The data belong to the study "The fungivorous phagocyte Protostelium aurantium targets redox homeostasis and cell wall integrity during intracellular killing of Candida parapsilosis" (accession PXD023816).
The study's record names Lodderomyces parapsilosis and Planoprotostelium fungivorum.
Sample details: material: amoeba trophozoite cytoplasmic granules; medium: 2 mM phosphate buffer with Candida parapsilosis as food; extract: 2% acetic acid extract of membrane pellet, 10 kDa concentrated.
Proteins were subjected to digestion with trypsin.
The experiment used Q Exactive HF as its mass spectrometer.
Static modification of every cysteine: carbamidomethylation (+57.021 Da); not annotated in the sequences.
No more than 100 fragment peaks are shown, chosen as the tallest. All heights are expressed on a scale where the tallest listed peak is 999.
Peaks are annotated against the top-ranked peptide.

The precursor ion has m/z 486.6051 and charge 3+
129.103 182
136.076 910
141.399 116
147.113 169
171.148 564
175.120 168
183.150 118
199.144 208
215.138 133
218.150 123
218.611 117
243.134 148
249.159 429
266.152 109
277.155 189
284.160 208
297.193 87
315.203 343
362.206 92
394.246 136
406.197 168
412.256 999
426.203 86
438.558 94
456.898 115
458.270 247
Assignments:
mz,ion
147.113,y1 +K
218.150,y2 +A
315.203,y3 +P
412.256,y4 +P
199.144,b2 +VV
362.206,b3 +Y
129.103,y1-H2O
297.193,y3-H2O
394.246,y4-H2O
171.148,a2
215.138,internal-IE-CO
243.134,internal-IE
249.159,internal-YI-CO
266.152,internal-PPA
277.155,internal-YI
406.197,internal-YIE
136.076,imm(Y)
Ranking:
1. VVYIELNSQPPAK (confident)
Modifications: none
Monoisotopic mass: 1456.7926 Da
Error: +0.6 ppm
Matched intensity: 80%
Cleavages seen: 6 of 12
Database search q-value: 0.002
Measured neutral mass: 1456.793 Da